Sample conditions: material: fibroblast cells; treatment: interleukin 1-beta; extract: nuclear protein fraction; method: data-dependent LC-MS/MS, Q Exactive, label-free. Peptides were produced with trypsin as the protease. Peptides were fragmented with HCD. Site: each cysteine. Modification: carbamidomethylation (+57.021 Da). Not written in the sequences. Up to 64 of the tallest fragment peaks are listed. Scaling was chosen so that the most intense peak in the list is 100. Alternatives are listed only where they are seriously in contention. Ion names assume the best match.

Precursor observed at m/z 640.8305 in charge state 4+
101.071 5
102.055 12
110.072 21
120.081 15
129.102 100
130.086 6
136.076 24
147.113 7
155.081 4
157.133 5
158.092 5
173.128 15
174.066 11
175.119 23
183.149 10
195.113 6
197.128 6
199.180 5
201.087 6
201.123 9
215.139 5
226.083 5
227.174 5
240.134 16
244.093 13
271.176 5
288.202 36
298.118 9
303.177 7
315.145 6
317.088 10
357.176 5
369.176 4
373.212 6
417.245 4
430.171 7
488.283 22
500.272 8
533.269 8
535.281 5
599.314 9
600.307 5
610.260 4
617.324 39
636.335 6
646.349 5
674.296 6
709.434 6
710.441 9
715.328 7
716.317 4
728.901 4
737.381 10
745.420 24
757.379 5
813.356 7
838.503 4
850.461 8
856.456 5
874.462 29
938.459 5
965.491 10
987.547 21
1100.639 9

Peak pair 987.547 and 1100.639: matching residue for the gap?
Delta = 113.092; match: leucine or isoleucine (L/I) (residue mass 113.084).

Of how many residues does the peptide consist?
21 residues long.

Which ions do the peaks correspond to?
101.071 is imm(Q) | 102.055 is imm(E) | 158.092 is y1-NH3 | 175.119 is y1 | 271.176 is y2-NH3 | 288.202 is y2 | 357.176 is int(DQI) | 373.212 is y6 2+ | 417.245 is y3 | 488.283 is y4 | 500.272 is int(LEKE) | 599.314 is y5-H2O | 617.324 is y5 | 674.296 is b11 2+ | 715.328 is b6 | 728.901 is y12 2+ | 745.420 is y6 | 856.456 is y7-H2O | 874.462 is y7 | 987.547 is y8 | 1100.639 is y9

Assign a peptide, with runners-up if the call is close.
#1 KVENEDM[Oxidation]NKDQILLEKEAELR (secure, 99%)

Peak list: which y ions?
y1, y2, y3, y4, y5, y6, y7, y8, y9 and y12.